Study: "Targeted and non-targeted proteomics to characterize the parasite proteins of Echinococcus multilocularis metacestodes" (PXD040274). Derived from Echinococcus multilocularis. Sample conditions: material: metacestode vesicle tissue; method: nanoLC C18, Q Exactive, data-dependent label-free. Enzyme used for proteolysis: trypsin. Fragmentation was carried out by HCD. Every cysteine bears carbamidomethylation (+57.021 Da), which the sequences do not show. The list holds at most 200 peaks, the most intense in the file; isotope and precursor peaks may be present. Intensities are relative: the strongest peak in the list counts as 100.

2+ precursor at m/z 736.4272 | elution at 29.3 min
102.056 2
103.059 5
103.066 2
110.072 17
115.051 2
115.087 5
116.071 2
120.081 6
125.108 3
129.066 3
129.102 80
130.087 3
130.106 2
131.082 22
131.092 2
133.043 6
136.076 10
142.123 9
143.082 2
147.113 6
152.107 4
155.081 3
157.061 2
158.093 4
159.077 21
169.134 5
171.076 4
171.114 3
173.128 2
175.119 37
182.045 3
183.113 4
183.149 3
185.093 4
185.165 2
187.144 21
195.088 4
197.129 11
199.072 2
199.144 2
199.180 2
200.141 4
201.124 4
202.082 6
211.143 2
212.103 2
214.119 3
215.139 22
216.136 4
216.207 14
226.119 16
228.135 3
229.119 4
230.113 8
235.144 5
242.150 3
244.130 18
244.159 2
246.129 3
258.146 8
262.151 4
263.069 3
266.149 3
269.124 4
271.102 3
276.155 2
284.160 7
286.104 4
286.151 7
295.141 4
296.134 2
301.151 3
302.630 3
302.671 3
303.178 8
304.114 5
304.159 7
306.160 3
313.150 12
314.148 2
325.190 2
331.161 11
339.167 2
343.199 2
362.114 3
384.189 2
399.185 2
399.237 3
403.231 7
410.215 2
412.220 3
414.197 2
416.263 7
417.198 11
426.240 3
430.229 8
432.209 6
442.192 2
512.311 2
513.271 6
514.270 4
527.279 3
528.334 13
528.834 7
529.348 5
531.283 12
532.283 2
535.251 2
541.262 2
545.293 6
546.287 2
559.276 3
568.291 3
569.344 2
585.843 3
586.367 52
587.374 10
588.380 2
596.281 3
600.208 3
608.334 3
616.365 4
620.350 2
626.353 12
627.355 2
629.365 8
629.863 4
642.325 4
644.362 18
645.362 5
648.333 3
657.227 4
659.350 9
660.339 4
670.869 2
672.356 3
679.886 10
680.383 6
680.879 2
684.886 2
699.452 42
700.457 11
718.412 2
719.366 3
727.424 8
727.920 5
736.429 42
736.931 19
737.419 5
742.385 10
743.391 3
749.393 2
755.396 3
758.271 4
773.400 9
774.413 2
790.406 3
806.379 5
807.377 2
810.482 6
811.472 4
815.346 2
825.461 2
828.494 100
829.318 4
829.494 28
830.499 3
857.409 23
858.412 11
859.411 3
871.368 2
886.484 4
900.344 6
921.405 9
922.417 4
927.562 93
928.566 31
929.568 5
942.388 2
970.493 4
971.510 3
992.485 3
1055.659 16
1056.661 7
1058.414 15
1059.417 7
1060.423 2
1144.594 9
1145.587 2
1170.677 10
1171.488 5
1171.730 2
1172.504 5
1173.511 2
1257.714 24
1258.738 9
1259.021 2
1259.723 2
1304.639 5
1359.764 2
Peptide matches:
* LTSDKVEIGLLQR (confidence 0.99)
Elemental formula: C64H114N18O21; Precursor error: -0.5 ppm; Source protein: Proteasome subunit alpha type (EmuJ_000864950, A0A068YCM8); Location: 205-217; Measured neutral mass: 1470.840 Da
Ions assigned: 102.056 -> immonium E | 158.093 -> y1-NH3 | 171.114 -> internal IG | 175.119 -> y1 | 187.144 -> a2 | 197.129 -> b2-H2O | 201.124 -> internal VE-CO | 215.139 -> b2 | 216.136 -> internal DK-CO | 229.119 -> internal VE | 242.150 -> internal LQ | 244.130 -> internal DK | 284.160 -> b3-H2O | 286.104 -> internal TSD-H2O | 286.151 -> y2-NH3 | 303.178 -> y2 | 304.114 -> internal TSD | 313.150 -> internal SDK-H2O | 331.161 -> internal SDK | 343.199 -> internal DKV | 399.185 -> b4-H2O | 399.237 -> y3-NH3 | 416.263 -> y3 | 417.198 -> b4 | 430.229 -> internal SDKV | 432.209 -> internal TSDK | 527.279 -> b5-H2O | 528.334 -> y9^2 | 528.834 -> y9^2 isotope | 529.348 -> y4 | 545.293 -> b5 | 569.344 -> y5-NH3 | 585.843 -> y10^2 | 586.367 -> y5 | 587.374 -> y5 isotope | 588.380 -> y5 2nd isotope | 616.365 -> a6 | 626.353 -> b6-H2O | 627.355 -> b6-H2O isotope | 629.365 -> y11^2 | 629.863 -> y11^2 isotope | 644.362 -> b6 | 645.362 -> b6 isotope | 679.886 -> y12^2 | 680.383 -> y12^2 isotope | 680.879 -> y12^2 2nd isotope | 699.452 -> y6 | 700.457 -> y6 isotope | 727.424 -> precursor-H2O^2 | 727.920 -> precursor-H2O^2 isotope | 736.429 -> precursor^2 | 736.931 -> precursor^2 isotope | 755.396 -> b7-H2O | 773.400 -> b7 | 810.482 -> y7-H2O | 811.472 -> y7-NH3 | 828.494 -> y7 | 829.494 -> y7 isotope | 830.499 -> y7 2nd isotope | 886.484 -> b8 | 927.562 -> y8 | 928.566 -> y8 isotope | 929.568 -> y8 2nd isotope | 1055.659 -> y9 | 1056.661 -> y9 isotope | 1170.677 -> y10 | 1257.714 -> y11